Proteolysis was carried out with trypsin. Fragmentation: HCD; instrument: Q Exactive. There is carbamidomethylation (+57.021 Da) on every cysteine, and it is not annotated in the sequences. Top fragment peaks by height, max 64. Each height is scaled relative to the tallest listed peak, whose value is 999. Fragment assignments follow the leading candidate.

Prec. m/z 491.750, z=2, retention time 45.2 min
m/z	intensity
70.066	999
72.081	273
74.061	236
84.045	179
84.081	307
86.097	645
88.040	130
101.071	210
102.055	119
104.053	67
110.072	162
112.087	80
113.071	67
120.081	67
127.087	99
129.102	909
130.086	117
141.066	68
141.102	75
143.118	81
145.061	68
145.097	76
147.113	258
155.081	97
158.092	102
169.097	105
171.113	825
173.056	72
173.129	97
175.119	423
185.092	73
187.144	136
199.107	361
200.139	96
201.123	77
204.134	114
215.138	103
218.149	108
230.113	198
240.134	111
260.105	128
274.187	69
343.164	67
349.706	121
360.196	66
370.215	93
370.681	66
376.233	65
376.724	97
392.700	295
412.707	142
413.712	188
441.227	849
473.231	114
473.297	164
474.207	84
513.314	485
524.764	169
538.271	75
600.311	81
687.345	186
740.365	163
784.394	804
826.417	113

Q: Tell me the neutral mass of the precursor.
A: 981.485 Da, i.e. (m/z − 1.00728) × 2.

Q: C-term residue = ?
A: R, arginine.

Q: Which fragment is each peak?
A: 70.066 [imm P], 74.061 [a1], 84.045 [imm E-18], 101.071 [imm Q], 102.055 [imm E], 112.087 [imm R-17], 158.092 [y1-17], 171.113 [a2], 175.119 [y1], 199.107 [b2], 392.700 [y7^2+], 441.227 [y8^2+], 600.311 [y5], 687.345 [y6], 784.394 [y7]

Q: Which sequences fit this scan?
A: {"TPPSAEQPR": 0.99}

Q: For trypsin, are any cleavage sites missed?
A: No.